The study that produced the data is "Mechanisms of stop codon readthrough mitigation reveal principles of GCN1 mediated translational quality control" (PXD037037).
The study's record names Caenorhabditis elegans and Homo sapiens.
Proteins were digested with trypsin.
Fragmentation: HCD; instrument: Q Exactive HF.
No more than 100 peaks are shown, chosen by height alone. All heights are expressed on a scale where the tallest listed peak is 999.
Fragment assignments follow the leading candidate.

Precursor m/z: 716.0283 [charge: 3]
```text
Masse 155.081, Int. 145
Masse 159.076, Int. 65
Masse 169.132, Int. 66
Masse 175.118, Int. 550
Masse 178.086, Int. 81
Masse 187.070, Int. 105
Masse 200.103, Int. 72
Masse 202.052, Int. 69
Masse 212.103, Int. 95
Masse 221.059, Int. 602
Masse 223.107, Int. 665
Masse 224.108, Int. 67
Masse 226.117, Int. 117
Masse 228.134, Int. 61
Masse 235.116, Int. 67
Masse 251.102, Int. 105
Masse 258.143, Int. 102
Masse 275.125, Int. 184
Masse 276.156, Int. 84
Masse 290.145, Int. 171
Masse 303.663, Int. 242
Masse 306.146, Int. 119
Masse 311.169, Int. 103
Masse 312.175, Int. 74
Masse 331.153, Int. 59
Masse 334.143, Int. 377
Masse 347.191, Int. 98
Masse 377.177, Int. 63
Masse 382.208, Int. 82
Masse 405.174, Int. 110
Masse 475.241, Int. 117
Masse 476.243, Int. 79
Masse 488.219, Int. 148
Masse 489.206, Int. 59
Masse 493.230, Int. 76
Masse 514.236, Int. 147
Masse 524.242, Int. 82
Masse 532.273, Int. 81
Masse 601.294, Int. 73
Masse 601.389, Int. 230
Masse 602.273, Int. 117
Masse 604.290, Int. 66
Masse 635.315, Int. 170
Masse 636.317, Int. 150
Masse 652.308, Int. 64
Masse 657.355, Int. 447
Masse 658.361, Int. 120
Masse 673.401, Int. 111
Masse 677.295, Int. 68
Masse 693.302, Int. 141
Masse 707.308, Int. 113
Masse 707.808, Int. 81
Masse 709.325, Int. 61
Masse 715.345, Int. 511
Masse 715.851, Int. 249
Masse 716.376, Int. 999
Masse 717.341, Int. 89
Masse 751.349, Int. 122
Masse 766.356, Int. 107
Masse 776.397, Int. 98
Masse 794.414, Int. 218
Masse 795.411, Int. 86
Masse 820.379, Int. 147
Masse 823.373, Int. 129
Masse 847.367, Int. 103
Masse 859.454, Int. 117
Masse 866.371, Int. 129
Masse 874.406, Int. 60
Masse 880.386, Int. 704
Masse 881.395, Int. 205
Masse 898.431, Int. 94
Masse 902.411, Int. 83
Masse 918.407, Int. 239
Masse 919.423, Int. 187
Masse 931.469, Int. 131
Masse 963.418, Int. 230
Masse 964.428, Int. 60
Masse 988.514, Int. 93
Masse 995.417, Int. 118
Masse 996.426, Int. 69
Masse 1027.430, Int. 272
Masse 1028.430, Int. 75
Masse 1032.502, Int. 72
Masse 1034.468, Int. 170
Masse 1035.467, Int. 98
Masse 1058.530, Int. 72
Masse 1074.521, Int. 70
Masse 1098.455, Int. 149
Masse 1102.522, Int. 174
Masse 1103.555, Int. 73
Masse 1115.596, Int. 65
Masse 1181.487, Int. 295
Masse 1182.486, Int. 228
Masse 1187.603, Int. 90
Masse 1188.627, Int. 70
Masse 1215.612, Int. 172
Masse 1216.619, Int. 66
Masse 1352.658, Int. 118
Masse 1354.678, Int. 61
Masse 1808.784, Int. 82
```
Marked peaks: 276.156 (y2), 347.191 (y3), 657.355 (y6), 794.414 (y7), 931.469 (y8), 1115.596 (y10), 514.236 (b4), 677.295 (b5), 847.367 (b7), 918.407 (b8), 1102.522 (b10), 1215.612 (b11), 1352.658 (b12), 258.143 (y2-H2O), 776.397 (y7-H2O), 658.361 (y6 iso1), 795.411 (y7 iso1), 1216.619 (b11 iso1)
First choice: RDQNYP(ox)GAIAIHHPNVAEK (leaning, 70%)
Measured neutral mass: 2145.063 Da